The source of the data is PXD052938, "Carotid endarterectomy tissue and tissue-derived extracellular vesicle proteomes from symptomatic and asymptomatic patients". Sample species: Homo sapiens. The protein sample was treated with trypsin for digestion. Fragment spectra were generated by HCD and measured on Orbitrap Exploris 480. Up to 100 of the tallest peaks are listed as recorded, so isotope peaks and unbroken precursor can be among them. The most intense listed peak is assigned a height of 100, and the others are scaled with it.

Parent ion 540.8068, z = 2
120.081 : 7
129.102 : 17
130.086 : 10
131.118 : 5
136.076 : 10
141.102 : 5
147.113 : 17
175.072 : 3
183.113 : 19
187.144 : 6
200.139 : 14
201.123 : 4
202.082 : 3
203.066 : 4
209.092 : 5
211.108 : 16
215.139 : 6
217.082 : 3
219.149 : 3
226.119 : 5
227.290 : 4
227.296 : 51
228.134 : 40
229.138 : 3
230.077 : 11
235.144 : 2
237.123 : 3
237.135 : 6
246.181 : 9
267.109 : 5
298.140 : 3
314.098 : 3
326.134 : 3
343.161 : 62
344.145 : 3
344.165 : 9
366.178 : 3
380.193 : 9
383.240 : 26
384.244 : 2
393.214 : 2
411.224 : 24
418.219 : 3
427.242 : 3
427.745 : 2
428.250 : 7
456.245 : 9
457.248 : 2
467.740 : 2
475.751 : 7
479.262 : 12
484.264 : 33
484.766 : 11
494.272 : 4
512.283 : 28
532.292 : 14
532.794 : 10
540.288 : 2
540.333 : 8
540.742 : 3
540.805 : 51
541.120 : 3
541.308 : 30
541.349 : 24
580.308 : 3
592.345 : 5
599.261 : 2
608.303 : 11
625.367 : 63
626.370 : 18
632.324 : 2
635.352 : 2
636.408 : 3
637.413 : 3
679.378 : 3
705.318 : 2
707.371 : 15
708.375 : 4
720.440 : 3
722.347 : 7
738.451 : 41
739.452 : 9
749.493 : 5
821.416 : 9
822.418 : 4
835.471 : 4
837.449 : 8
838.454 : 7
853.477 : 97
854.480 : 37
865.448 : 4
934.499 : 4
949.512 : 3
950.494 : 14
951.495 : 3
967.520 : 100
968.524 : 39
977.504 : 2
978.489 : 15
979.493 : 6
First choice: INDILEHVK [0.99]
Mods: none
Elemental formula: C48H81N13O15
Theoretical neutral mass: 1079.5975 Da
Precursor mass error: +1.4 ppm
Explained intensity: 73%
Source protein: Apolipoprotein B-100 (APOB, P04114)
Position in protein: 2310-2318
Measured neutral mass: 1079.599 Da
Order not shown by the fragments: none
Fragment ions: 129.102: y1-H2O; 130.086: y1-NH3; 147.113: y1; 200.139: a2; 202.082: internal ND-CO; 211.108: b2-NH3; 228.134: b2; 229.138: b2 isotope; 230.077: internal ND; 237.135: internal HV; 246.181: y2; 267.109: internal EH; 326.134: b3-NH3; 343.161: b3; 344.165: b3 isotope; 366.178: internal EHV; 380.193: internal LEH; 383.240: y3; 384.244: y3 isotope; 418.219: b7 2+; 427.242: y7 2+; 427.745: y7 2+ isotope; 428.250: a4; 456.245: b4; 457.248: b4 isotope; 475.751: y8-NH3 2+; 479.262: internal LEHV; 484.264: y8 2+; 484.766: y8 2+ isotope; 494.272: y4-H2O; 512.283: y4; 532.292: p-NH3 2+; 532.794: p-NH3 2+ isotope; 540.805: p 2+; 541.308: p 2+ isotope; 625.367: y5; 626.370: y5 isotope; 720.440: y6-H2O; 738.451: y6; 739.452: y6 isotope; 835.471: y7-H2O; 853.477: y7; 854.480: y7 isotope; 934.499: b8; 949.512: y8-H2O; 950.494: y8-NH3; 951.495: y8-NH3 isotope; 967.520: y8; 968.524: y8 isotope